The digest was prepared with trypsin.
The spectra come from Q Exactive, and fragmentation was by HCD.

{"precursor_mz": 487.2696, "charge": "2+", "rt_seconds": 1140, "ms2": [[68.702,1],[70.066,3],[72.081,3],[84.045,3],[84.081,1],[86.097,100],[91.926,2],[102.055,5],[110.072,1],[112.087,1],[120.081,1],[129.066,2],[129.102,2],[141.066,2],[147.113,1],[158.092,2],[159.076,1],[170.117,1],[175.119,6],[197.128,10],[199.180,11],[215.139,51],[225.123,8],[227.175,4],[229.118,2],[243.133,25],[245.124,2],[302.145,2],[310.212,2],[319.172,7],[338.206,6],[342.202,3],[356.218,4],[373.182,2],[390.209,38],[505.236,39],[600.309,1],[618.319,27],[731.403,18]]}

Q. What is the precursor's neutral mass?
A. Computed: 972.525 Da. Method: (m/z − 1.00728) × 2.

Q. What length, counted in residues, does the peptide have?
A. Residue count: 9.

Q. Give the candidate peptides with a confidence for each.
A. ELLLDAGSR [very high]

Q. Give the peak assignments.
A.
175.119 → y1
319.172 → y3
390.209 → y4
505.236 → y5
618.319 → y6
731.403 → y7
243.133 → b2
356.218 → b3
158.092 → y1-NH3
245.124 → y2-NH3
302.145 → y3-NH3
373.182 → y4-NH3
600.309 → y6-H2O
225.123 → b2-H2O
338.206 → b3-H2O
102.055 → a1
215.139 → a2
129.066 → internal AG
199.180 → internal LL-CO
227.175 → internal LL
229.118 → internal LD
342.202 → internal LLD
84.045 → E-H2O immonium
86.097 → L/I immonium
112.087 → R-NH3 immonium

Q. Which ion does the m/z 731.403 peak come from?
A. The peak at m/z 731.403 is assigned to y7, which represents the last 7 residues (LLDAGSR), charge 1+.

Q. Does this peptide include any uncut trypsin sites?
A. Missed cleavages: none.

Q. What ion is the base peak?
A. m/z: 86.097 | Ion: L/I immonium | Description: the immonium ion of leucine or isoleucine

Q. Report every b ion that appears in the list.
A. b2 and b3.